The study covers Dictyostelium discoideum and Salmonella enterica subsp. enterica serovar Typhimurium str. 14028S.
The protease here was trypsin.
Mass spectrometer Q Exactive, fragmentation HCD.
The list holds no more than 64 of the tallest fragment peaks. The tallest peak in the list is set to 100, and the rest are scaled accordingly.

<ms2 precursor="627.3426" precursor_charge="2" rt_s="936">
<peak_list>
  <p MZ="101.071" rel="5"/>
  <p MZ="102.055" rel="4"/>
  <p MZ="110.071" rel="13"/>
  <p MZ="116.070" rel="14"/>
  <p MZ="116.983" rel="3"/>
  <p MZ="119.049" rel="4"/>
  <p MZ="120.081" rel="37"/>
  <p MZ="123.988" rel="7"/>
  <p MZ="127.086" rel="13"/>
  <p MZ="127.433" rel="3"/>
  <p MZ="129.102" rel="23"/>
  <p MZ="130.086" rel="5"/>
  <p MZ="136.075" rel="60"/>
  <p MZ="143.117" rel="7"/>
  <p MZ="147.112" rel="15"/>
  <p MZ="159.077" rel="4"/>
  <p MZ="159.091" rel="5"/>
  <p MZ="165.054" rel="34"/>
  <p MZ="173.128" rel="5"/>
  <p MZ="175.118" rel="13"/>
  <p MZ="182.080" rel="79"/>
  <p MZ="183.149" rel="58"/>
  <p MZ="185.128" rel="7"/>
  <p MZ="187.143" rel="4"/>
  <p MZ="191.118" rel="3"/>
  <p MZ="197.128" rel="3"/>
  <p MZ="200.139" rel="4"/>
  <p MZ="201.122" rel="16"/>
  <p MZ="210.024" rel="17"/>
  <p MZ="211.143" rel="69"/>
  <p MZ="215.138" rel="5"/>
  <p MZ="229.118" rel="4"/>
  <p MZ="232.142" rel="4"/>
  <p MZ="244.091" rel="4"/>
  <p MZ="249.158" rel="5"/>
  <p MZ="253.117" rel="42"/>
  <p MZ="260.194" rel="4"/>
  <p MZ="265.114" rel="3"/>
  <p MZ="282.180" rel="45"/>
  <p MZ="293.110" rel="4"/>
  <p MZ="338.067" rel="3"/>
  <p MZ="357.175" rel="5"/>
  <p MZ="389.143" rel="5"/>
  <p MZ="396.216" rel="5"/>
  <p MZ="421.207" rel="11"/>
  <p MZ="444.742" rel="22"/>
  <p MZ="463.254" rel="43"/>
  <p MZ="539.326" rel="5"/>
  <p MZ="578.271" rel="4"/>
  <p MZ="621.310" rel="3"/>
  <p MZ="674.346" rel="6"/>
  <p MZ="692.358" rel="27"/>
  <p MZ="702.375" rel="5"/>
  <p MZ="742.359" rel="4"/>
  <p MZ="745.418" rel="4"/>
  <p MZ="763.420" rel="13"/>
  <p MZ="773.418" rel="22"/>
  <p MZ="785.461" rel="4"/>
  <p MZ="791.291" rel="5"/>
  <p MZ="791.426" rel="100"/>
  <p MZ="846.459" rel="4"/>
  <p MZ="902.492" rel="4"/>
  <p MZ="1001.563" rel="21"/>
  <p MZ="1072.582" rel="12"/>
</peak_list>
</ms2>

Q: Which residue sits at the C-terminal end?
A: That is tyrosine (Y).

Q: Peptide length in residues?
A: The peptide has 11 residues.

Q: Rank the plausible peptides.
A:
  KYESIAVPLAY - 99%

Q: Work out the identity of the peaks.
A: 102.055 imm(E); 136.075 imm(Y); 173.128 int SI-28; 182.080 y1; 183.149 int PL-28; 185.128 int IA; 197.128 int VP; 201.122 int SI; 211.143 int PL; 253.117 y2; 282.180 int PLA; 293.110 int YE; 396.216 b7(2+); 421.207 b3; 444.742 b8(2+); 463.254 y4; 674.346 b6-18; 692.358 b6; 773.418 b7-18; 791.426 b7; 1001.563 b9

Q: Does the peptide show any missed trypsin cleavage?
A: Yes, 1; the enzyme did not cut after K1.

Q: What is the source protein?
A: Protein disulfide-isomerase 2 (pdi2, Q54EN4, Dictyostelium discoideum), residues 261 to 271.